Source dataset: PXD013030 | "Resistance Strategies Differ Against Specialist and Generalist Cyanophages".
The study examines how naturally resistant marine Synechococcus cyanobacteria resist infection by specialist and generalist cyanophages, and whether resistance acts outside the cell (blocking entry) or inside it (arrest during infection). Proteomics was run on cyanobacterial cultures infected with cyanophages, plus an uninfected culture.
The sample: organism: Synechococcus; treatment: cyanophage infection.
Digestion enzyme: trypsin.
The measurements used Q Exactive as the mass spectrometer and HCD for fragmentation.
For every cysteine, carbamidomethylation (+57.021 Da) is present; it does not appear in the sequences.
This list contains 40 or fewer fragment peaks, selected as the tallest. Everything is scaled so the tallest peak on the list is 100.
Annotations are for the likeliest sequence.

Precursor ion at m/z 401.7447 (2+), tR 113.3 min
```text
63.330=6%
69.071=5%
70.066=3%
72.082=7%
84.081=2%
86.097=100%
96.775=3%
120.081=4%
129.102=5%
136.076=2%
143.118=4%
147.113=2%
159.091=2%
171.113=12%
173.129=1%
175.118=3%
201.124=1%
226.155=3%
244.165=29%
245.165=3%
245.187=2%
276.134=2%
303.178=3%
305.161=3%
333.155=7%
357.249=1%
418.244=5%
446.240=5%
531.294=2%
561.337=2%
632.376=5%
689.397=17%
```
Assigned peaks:
y1 +K: 147.113
y2 +P: 244.165
y3 +I: 357.249
y5 +GF: 561.337
y6 +A: 632.376
y7 +G: 689.397
b2 +IG: 171.113
b5 +AGF: 446.240
y1-H2O: 129.102
y2-H2O: 226.155
a2: 143.118
a5: 418.244
internal-AGF: 276.134
internal-GAGF: 333.155
imm P: 70.066
imm K-NH3: 84.081
imm L/I: 86.097
imm F: 120.081
Best candidate: IGAGFIPK [0.99]
Modifications: none; Molecular formula: C39H63N9O9; Matched intensity: 84%; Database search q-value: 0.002; Precursor neutral mass: 801.475 Da